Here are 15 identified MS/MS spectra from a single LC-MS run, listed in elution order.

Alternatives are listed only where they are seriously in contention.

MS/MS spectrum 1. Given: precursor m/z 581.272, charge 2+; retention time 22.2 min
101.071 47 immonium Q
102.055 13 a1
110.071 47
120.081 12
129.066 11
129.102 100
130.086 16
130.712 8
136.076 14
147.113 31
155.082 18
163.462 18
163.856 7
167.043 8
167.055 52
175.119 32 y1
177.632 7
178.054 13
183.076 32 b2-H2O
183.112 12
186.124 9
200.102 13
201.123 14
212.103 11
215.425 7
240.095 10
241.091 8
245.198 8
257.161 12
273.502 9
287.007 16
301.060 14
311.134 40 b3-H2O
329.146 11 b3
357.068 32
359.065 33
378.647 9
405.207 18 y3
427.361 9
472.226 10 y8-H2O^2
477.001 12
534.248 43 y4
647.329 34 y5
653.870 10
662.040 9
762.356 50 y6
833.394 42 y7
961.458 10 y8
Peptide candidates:
1) EAQADIETER: confident, 99%
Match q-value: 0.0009
Neutral mass: 1160.529 Da

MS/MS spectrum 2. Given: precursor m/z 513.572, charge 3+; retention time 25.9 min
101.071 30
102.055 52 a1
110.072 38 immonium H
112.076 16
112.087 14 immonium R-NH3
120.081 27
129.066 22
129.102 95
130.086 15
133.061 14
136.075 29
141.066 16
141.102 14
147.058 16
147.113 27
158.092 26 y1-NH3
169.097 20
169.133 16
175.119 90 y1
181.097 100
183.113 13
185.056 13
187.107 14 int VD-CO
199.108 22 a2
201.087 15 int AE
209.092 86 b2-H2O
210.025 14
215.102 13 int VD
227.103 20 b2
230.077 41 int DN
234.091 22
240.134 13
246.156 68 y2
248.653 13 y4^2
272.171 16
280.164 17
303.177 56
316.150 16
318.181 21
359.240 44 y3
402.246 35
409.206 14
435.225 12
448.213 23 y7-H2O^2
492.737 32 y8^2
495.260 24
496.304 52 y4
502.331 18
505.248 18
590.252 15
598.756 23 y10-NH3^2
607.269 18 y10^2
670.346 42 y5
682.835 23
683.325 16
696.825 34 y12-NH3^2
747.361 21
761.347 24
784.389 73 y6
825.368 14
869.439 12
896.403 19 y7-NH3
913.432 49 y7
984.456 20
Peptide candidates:
1) EPVDNAENC[+71.0371]HLAR: fairly confident, 90%
Neutral mass: 1537.694 Da

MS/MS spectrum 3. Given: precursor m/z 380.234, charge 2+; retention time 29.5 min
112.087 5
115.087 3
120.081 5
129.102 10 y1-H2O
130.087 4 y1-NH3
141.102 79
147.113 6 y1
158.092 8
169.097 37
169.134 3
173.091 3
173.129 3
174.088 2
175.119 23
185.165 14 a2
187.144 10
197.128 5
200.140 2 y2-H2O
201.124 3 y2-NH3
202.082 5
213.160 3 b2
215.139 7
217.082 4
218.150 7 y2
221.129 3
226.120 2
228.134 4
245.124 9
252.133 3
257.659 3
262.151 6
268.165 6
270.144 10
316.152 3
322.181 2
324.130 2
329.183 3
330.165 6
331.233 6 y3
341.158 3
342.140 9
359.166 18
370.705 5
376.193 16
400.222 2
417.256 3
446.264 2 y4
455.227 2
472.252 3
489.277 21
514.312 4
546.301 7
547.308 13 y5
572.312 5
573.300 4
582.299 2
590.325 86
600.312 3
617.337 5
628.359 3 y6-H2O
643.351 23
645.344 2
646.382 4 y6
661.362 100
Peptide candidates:
1) IVTDLAK: fairly confident, 90%
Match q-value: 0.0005
Neutral mass: 758.453 Da

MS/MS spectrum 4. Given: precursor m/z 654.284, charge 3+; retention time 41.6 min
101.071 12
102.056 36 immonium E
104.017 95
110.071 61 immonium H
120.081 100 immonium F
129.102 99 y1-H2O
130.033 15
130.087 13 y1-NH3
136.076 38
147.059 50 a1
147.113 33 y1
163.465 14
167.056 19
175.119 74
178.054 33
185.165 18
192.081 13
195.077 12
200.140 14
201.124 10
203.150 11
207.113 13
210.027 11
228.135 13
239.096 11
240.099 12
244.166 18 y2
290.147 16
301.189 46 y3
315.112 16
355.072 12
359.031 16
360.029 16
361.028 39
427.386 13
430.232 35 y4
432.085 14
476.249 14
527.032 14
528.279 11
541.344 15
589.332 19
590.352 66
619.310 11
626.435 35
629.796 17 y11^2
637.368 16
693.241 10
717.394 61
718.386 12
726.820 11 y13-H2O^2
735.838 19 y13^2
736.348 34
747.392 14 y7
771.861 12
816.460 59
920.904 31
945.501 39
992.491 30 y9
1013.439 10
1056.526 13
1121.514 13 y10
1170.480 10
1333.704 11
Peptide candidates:
1) C[+71.0371]C[+71.0371]AAPDHEAC[+71.0371]FAVEGPK: fairly confident, 90%
Neutral mass: 1959.830 Da

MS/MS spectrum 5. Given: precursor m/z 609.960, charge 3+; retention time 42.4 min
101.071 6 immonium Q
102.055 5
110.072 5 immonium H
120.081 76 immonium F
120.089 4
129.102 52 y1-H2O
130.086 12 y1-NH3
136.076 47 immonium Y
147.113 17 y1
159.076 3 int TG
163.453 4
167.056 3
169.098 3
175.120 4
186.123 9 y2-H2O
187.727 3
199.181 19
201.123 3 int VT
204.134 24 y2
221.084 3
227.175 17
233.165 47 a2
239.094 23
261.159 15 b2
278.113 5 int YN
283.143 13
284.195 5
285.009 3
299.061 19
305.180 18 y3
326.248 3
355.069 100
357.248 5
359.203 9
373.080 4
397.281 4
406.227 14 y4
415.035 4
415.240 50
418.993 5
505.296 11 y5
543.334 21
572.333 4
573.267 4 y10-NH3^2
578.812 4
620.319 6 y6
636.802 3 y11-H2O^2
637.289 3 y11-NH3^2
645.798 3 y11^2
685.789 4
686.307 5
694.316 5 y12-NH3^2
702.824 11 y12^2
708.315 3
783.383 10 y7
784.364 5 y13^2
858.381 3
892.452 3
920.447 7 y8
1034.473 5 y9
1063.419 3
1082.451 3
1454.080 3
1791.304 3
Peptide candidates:
1) IFYNQQNHYDVTTGK: confident, 99%
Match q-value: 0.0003
Organism: Sus scrofa
Neutral mass: 1826.858 Da

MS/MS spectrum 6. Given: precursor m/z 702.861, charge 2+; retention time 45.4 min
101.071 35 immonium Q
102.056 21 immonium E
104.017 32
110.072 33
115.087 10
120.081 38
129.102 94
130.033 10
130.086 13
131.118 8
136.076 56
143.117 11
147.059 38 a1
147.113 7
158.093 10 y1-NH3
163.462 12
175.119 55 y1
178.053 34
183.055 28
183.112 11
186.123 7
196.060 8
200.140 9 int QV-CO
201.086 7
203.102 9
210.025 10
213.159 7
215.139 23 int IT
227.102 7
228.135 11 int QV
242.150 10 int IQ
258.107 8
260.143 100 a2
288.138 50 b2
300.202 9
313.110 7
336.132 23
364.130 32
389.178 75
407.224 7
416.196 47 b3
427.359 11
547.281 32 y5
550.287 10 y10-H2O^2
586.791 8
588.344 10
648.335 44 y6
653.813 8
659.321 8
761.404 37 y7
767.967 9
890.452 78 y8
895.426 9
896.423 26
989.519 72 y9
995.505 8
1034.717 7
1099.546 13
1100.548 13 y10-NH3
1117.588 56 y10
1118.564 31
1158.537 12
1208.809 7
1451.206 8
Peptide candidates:
1) C[+71.0371]IQVEITPTSSR: fairly confident, 90%
Neutral mass: 1403.707 Da

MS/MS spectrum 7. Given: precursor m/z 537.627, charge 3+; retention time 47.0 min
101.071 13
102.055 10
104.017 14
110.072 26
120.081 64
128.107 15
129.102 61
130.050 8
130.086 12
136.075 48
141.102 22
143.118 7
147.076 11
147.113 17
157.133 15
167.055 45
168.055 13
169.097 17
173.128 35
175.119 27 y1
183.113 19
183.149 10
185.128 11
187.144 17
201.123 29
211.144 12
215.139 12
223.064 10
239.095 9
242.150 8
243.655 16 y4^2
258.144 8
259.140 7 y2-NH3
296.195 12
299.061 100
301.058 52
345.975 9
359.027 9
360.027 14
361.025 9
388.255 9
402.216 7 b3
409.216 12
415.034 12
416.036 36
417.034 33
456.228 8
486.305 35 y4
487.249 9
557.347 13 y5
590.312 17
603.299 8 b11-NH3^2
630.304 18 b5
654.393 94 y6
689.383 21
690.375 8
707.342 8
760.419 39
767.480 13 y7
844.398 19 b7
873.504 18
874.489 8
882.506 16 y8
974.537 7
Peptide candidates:
1) C[+71.0371]KVNNVDLPAPITR: fairly confident, 90%
Neutral mass: 1609.859 Da

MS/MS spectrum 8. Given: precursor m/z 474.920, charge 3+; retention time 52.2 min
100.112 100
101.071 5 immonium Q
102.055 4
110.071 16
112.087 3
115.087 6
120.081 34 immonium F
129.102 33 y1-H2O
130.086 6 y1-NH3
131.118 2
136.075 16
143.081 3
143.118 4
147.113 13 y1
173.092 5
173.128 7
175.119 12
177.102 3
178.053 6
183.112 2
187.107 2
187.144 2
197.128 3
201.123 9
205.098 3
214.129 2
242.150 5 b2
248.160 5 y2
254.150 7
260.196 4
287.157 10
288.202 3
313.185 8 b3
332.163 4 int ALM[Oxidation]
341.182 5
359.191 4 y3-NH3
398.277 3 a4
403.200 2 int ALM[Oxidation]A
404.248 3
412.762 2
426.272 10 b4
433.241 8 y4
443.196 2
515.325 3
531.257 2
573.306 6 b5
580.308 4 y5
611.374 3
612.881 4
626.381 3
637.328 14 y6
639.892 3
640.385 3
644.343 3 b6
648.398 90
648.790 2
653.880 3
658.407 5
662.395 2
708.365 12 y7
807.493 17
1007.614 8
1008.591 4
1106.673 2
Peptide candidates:
1) IQALM[Oxidation]AAAGFGQTK: confident, 99%
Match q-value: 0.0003
Organism: Sus scrofa
Neutral mass: 1421.738 Da

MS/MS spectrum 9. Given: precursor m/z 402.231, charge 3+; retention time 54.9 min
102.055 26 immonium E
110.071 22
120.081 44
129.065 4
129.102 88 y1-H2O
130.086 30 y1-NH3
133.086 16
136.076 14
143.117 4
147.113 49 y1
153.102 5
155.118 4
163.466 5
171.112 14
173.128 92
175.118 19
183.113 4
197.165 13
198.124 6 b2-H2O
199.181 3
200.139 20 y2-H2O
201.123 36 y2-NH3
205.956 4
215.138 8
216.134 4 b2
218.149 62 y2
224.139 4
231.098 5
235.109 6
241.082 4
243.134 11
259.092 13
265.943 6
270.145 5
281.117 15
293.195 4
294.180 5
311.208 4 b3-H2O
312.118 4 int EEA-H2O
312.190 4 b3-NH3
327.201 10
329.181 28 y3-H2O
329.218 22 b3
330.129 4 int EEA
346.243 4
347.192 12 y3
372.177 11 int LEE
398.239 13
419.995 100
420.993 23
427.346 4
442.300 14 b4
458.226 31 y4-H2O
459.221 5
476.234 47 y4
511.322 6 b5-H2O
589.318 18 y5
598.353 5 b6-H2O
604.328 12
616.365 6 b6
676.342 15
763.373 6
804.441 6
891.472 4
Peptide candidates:
1) KSLLSSLEEAK: confident, 99%
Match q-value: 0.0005
Neutral mass: 1203.671 Da

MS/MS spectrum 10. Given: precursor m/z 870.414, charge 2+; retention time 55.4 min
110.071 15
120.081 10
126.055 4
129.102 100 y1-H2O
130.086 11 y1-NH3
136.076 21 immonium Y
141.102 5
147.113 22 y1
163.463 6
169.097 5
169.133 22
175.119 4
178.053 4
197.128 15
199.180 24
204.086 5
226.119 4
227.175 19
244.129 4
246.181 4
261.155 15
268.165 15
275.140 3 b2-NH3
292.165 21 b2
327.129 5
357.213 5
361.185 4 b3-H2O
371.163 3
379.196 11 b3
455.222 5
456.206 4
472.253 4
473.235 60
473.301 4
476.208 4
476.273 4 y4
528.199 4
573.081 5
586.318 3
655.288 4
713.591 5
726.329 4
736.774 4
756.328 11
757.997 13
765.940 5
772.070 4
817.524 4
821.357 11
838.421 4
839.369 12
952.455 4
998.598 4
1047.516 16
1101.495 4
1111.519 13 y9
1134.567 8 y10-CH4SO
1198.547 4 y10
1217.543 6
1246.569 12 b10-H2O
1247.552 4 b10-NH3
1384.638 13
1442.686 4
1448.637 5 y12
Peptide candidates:
1) YKSYSPYDM[Oxidation]LESIK: fairly confident, 90%
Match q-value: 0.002
Neutral mass: 1738.813 Da

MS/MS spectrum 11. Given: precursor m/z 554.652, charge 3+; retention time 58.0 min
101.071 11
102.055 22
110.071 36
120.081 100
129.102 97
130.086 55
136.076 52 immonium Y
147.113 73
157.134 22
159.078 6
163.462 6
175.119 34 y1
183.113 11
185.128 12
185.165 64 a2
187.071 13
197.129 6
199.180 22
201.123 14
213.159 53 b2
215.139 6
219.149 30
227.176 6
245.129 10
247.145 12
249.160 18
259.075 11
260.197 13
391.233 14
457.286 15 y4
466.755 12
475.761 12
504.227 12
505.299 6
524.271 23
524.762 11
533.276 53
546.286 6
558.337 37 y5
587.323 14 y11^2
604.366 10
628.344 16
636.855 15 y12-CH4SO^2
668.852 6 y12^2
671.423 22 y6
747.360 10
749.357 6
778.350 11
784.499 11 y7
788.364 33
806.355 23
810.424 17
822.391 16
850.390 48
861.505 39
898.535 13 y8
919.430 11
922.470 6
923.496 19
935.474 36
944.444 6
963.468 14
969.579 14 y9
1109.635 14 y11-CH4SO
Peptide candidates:
1) VIIYGM[Oxidation]ANLLTGPKR: confident, 99%
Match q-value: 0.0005
Neutral mass: 1660.934 Da

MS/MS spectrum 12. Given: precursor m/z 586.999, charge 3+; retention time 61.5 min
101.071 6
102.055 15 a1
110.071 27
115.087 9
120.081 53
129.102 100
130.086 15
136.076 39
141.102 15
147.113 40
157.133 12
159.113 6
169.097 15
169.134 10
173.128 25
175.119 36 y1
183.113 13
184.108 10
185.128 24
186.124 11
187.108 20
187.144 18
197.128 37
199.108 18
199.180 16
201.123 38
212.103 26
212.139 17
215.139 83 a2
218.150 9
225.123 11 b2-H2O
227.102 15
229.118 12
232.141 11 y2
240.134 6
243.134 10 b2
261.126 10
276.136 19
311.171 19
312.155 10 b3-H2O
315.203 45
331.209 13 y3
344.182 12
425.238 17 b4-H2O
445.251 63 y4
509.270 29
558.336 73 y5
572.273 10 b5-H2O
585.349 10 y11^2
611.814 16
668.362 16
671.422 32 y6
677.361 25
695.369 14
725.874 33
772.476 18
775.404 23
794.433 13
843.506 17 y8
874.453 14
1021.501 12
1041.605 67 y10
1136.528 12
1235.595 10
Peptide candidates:
1) ELSLM[Oxidation]KPTATLINVGR: confident, 99%
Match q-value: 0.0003
Neutral mass: 1757.975 Da

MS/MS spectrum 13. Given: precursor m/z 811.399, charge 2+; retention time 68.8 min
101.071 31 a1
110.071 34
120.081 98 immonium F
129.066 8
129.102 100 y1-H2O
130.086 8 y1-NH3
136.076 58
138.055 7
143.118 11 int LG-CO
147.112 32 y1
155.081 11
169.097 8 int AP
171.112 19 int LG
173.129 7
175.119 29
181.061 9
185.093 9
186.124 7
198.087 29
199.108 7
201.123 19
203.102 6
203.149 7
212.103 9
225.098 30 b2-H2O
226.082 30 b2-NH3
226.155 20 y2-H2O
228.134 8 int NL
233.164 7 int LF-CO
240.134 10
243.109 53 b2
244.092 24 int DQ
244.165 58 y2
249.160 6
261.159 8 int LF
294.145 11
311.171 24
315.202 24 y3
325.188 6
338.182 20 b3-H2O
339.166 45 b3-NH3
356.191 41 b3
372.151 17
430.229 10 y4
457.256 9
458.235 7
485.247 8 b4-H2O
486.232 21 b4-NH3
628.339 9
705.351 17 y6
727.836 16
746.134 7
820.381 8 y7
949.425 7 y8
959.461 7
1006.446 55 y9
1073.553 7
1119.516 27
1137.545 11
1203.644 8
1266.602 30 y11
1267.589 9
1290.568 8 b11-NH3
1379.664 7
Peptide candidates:
1) QNLFLGEDQFDAPK: confident, 99%
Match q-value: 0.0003
Neutral mass: 1620.783 Da

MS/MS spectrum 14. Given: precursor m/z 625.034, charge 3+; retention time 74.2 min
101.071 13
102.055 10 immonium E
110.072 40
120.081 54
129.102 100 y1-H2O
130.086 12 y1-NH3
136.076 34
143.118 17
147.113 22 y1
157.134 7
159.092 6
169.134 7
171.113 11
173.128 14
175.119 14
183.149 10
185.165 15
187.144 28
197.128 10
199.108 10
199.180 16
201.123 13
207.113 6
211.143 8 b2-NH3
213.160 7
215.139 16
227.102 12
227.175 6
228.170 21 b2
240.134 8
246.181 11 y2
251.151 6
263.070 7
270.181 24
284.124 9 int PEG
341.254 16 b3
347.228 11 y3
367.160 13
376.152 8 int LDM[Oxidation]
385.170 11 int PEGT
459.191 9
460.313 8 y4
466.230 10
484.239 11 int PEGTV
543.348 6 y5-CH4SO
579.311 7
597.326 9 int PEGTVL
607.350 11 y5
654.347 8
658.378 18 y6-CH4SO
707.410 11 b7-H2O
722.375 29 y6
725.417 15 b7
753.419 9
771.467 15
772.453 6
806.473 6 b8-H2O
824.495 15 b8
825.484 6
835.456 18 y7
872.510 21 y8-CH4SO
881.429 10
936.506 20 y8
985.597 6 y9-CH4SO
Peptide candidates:
1) VKIPEGTVLTLDM[Oxidation]LTVK: fairly confident, 90%
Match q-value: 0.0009
Neutral mass: 1872.080 Da

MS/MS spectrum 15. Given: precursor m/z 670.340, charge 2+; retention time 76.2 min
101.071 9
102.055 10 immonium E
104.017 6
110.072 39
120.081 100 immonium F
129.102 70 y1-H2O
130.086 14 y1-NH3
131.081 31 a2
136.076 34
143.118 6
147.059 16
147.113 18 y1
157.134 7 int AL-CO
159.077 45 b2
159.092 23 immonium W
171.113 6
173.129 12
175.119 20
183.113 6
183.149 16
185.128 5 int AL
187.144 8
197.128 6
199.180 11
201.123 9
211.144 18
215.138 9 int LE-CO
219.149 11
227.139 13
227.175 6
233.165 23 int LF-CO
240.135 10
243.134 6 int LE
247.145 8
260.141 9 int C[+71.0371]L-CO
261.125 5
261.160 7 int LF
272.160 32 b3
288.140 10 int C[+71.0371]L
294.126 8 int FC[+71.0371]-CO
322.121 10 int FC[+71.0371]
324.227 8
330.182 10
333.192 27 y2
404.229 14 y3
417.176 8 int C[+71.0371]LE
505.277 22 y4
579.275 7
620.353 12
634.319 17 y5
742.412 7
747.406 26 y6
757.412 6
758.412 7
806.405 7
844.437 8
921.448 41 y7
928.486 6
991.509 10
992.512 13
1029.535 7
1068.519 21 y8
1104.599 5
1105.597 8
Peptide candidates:
1) SALFC[+71.0371]LETAWK: fairly confident, 90%
Neutral mass: 1338.665 Da
Probably mixed in: TGEKYPLIIFSHGLGAFR [z=3] - 175.12 (y1), 579.28 (b5), 620.35 (y6), 757.41 (y7), 844.44 (y8), 991.51 (y9), 1104.60 (y10)

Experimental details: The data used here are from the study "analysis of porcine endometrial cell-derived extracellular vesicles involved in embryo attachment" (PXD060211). The analysed material came from Sus scrofa domesticus. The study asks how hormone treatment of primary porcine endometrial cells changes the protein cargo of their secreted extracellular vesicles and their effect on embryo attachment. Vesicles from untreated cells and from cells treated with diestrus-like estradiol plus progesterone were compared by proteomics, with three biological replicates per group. Digestion of the proteins employed trypsin. The peptides were measured on Q Exactive.